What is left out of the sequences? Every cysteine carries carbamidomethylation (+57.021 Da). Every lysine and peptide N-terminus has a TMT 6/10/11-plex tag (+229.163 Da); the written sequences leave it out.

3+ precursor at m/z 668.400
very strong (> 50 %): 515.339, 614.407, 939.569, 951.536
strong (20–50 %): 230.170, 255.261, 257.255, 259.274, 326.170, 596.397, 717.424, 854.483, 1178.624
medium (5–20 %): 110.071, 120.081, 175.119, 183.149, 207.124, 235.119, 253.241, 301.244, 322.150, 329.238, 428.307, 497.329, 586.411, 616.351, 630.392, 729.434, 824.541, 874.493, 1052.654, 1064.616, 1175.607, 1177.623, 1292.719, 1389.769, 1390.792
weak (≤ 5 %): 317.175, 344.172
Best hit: VVSVPLDIPHSLQTLR
Confidence in the match: 0.99
Alternative assignments: nothing close
Molecular formula: C88[13C]4H156N23[15N]O25 | Backbone bonds with an ion: 12 of 15 | Order taken from the database: L12-L15
Peak identities:
110.071 Imm-H
175.119 y1
207.124 int(PH-CO)
230.170 tag ion
235.119 int(PH)
301.244 a1
322.150 int(PHS)
326.170 int(PLD)
329.238 b1
428.307 b2
497.329 b3-H2O
515.339 b3
586.411 a4
596.397 b4-H2O
614.407 b4
630.392 y5
717.424 y6
824.541 b6
854.483 y7
939.569 b7
951.536 y8
1052.654 b8
1064.616 y9
1292.719 y11

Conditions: The biological source of the sample is Mytilus galloprovincialis. Recorded for this sample: run type: fraction series; material: gills; mixed conditions: control, solvent control (acetone) and TDCPP 10 µg/L at 7 and 28 days; extract: high pH reversed-phase peptide fraction; fraction: fraction 7. The proteins had been digested by trypsin. Acquisition instrument: LTQ Orbitrap Elite.